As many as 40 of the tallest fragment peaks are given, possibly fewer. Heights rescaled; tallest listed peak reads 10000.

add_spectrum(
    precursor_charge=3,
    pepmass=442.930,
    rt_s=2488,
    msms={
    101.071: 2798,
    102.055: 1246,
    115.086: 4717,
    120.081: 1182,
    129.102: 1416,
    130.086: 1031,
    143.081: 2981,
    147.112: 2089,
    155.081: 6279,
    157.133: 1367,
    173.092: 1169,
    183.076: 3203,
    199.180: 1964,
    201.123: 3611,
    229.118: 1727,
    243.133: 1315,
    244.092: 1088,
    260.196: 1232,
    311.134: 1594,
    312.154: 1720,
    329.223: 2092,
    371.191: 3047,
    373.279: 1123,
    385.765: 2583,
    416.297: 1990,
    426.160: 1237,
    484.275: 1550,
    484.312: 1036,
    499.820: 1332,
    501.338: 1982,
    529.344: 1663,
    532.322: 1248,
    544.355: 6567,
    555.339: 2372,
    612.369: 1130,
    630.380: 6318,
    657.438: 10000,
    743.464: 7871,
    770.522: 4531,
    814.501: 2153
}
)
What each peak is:
- y(1) +K, 147.11
- y(3) +LR, 416.30
- y(4) +Q, 544.36
- y(5) +L, 657.44
- y(5)++, 329.22
- y(6) +I, 770.52
- y(6)++, 385.77
- y(8)++ +DI, 499.82
- y(1)-H2O, 129.10
- y(1)-NH3, 130.09
- y(9)-NH3++, 555.34
- b(2)-H2O, 183.08
- b(3)-H2O, 311.13
- b(4)-H2O, 426.16
- a(1), 102.06
- a(2), 173.09
- int DI-CO, 201.12
- int DI, 229.12
- int QD, 244.09
- immonium Q, 101.07
Peptide call: EAQDIILQLRK (99%)
Elemental formula: C58H103N17O18 | Bonds covered: 6 of 10 | Protein's organism: Homo sapiens | Measured neutral mass: 1325.768 Da

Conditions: Source organism: Homo sapiens. Experimental condition: strain: HEK293; material: cells; extract: total proteome; method: SILAC labelling; fraction: 09. Proteins were digested with trypsin. The method of fragmentation was HCD.